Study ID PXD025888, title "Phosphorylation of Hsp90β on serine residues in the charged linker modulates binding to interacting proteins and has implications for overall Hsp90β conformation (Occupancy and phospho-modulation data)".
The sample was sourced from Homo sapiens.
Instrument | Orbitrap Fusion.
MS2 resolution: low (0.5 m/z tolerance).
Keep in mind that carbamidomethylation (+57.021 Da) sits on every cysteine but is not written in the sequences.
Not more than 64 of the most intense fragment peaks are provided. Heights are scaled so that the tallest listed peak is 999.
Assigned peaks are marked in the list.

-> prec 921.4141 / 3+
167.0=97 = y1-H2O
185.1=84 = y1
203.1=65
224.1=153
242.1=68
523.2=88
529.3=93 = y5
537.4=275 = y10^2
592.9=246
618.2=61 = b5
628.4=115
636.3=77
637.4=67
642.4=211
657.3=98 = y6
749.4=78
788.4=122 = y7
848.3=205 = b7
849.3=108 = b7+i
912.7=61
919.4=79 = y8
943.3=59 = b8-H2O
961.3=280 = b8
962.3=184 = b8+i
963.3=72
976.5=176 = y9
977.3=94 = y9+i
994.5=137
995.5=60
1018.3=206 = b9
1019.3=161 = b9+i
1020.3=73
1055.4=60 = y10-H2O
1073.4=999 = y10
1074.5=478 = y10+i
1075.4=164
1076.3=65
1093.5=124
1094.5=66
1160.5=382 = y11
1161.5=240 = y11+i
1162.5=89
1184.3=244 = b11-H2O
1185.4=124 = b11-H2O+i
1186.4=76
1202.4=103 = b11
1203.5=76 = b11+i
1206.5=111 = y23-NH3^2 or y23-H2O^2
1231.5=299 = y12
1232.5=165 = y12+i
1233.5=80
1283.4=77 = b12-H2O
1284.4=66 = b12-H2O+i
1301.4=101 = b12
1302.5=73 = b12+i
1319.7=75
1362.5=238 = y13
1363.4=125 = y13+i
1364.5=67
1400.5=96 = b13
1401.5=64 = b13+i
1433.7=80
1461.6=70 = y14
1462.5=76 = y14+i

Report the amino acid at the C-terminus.
Arginine (R).

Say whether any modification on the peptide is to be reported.
Yes, it is modified: a heavy SILAC label on R26.

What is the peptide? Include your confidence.
SMDHFDDIGPSVVMASPGMMQSGLSR[Label:13C(6)15N(4)]
P(correct): 99%

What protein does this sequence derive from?
Cleavage and polyadenylation specificity factor subunit 3 (CPSF3, Q9UKF6), residues 313 to 338.

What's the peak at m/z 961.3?
The ion at m/z 961.3 is b8, corresponding to the first 8 residues (SMDHFDDI), charge 1+.